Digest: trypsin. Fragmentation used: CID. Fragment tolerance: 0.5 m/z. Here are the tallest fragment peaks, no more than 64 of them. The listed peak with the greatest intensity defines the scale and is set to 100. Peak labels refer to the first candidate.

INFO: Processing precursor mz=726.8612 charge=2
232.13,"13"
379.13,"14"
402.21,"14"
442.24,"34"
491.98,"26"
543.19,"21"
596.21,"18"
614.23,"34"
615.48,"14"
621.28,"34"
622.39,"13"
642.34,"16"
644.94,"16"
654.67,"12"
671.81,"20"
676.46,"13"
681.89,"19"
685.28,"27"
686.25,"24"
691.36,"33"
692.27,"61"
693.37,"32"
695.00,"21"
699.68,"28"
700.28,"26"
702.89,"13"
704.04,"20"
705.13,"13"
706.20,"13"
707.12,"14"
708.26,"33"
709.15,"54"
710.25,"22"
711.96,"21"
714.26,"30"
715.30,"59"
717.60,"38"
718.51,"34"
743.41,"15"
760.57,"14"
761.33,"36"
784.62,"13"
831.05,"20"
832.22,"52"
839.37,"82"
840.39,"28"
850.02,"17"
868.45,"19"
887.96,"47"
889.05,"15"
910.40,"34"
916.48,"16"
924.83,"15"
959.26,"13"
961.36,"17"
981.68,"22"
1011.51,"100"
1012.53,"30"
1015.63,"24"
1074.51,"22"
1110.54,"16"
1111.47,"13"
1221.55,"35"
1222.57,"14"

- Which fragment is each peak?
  [(232.13, "y2 +GR"), (379.13, "y3 +M(ox)"), (621.28, "y5 +EL"), (692.27, "y6 +A"), (839.37, "y7 +F"), (910.40, "y8 +A"), (1011.51, "y9 +T"), (1110.54, "y10 +V"), (442.24, "b5"), (543.19, "b6 +T"), (614.23, "b7 +A"), (761.33, "b8 +F"), (961.36, "b10 +AE"), (1074.51, "b11 +L"), (1221.55, "b12 +M(ox)"), (596.21, "b7-H2O"), (743.41, "b8-H2O"), (717.60, "precursor-H2O++"), (622.39, "y5 M+1"), (693.37, "y6 M+1"), (840.39, "y7 M+1"), (1012.53, "y9 M+1"), (1111.47, "y10 M+1"), (1222.57, "b12 M+1")]

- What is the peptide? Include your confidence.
  GGDLVTAFAELM(ox)GR (prob. 0.99)

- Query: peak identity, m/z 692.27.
  The ion at m/z 692.27 is y6, corresponding to the last 6 residues (AELMGR), charge 1+.

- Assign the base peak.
  It is y9 at m/z 1011.51: the last 9 residues (TAFAELMGR), charge 1+.

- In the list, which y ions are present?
  y2, y3, y5, y6, y7, y8, y9 and y10.